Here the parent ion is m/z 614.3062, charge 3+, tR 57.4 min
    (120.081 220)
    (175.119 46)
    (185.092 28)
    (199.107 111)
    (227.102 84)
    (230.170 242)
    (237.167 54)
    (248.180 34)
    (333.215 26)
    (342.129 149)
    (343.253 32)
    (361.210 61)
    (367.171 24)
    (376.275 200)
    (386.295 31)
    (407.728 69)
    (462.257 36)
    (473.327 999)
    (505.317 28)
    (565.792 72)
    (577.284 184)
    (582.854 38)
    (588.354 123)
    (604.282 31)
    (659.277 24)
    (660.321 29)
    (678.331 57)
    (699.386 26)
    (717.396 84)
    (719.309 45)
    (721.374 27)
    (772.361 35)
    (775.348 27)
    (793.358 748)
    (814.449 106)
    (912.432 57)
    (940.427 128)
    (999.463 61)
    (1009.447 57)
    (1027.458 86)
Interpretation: [TMT6plex]-MTDTDFSPEDPK[TMT6plex]
P(correct): 99%
Also possible: n/a
Modifications: a TMT 6/10/11-plex tag on the N-terminus and a TMT 6/10/11-plex tag on K12; Elemental formula: C74[13C]8H127N15[15N]2O28S; Precursor mass error: +0.1 ppm; Bond coverage: 11 of 11; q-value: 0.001; Measured neutral mass: 1839.897 Da
Peak identities: Imm-F = 120.081; int SP = 185.092; int PE-CO = 199.107; int PE = 227.102; whole tag = 230.170; y2++ = 237.167; a1 = 333.215; int PED = 342.129; b1 = 361.210; y1 = 376.275; y5++ = 407.728; b2 = 462.257; y2 = 473.327; b3 = 577.284; y3 = 588.354; b4-H2O = 660.321; b4 = 678.331; y4-H2O = 699.386; y4 = 717.396; b5-H2O = 775.348; b5 = 793.358; y5 = 814.449; a6 = 912.432; b6 = 940.427; a7 = 999.463; b7-H2O = 1009.447; b7 = 1027.458

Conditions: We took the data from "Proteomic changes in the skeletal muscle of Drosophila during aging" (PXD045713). The material is from Drosophila melanogaster. Experimental condition: run type: fraction series; strain: w1118; material: thorax (skeletal muscle), male; mixed conditions: age 1 week and 8 weeks; fraction: 2. Protease used: trypsin. Note that the data were acquired on Orbitrap Fusion with HCD fragmentation.